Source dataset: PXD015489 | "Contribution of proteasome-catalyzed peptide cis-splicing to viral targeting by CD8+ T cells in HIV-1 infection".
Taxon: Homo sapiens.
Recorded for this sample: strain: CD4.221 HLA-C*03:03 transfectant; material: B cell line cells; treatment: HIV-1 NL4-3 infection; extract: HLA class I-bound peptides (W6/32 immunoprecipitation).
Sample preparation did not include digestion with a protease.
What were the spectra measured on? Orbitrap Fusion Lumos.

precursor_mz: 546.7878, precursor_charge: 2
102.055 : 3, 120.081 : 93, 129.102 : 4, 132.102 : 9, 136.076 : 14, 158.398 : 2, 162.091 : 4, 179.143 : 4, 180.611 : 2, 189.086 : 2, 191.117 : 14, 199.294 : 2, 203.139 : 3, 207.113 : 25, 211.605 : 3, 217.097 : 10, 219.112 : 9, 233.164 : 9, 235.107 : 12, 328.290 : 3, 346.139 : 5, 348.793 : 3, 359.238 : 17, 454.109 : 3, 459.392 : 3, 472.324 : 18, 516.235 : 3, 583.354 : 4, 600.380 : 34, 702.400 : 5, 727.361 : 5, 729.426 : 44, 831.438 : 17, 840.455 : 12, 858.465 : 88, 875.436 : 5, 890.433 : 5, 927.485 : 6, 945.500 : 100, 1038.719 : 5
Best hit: FSEEQLRAL 99%
Calculated monoisotopic mass: 1091.5611 Da
Precursor error: -0.1 ppm
Share of listed intensity explained: 80%
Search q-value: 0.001
Species: Homo sapiens
Precursor neutral mass: 1091.561 Da
Order not fixed by the main ion series: none
Peak annotations:
102.055	immonium E
120.081	immonium F
132.102	y1+
203.139	y2+
207.113	a2+
217.097	b2-H2O+
235.107	b2+
346.139	b3-H2O+
359.238	y3+
472.324	y4+
583.354	y5-NH3+
600.380	y5+
729.426	y6+
840.455	y7-H2O+
858.465	y7+
890.433	b7+
927.485	y8-H2O+
945.500	y8+